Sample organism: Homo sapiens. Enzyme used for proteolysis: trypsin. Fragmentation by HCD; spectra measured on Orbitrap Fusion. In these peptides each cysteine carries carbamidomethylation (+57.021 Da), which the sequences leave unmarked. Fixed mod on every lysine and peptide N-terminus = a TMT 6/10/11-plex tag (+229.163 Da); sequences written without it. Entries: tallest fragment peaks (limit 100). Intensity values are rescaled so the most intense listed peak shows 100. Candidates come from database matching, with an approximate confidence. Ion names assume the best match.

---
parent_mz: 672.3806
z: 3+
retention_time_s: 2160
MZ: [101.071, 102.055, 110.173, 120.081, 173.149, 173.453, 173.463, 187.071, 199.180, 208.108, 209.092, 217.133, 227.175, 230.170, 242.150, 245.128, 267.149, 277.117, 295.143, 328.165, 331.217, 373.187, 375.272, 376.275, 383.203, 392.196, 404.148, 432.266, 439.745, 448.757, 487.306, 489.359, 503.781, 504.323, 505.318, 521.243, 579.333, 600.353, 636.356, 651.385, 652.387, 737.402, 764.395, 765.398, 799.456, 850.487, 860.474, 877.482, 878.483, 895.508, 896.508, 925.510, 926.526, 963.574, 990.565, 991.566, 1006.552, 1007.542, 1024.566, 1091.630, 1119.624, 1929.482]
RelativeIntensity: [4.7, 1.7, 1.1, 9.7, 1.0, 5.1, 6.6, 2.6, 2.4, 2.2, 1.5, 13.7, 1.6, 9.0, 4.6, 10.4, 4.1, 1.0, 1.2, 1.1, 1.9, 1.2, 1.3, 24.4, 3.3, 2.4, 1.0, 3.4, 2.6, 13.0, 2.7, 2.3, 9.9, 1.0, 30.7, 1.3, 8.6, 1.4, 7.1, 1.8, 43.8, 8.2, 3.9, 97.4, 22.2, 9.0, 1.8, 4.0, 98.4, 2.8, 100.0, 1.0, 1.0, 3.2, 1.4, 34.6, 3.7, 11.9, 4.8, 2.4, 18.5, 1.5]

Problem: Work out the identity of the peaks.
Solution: y1 +K 376.28, y2 +E 505.32, y3 +F 652.39, y4 +F 799.46, y5 +P 896.51, y5^2 448.76, y6 +Q 1024.57, b1 +T 331.22, b2 +T 432.27, b3 +F 579.33, b4 +G 636.36, b5 +E 765.40, b6 +L 878.48, b7 +I 991.57, b8 +Q 1119.62, y2-H2O 487.31, y6-H2O 1006.55, y6-NH3 1007.54, y6-H2O^2 503.78, b6-H2O 860.47, a5 737.40, a6 850.49, a7 963.57, a8 1091.63, int(GE) 187.07, int(LI-CO) 199.18, int(PF-CO) 217.13, int(LI) 227.18, int(IQ) 242.15, int(PF) 245.13, int(FF-CO) 267.15, int(FE) 277.12, int(FF) 295.14, int(QPF) 373.19, int(PFF) 392.20, int(PFFE) 521.24, Imm-Q 101.07, Imm-E 102.06, Imm-F 120.08, cleaved tag 230.17

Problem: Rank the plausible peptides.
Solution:
1. TTFGELIQPFFEK 0.99

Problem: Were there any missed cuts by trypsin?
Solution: Zero missed sites.

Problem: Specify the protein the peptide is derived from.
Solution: Adenylate kinase 8 (AK8, Q96MA6), residues 311 to 323.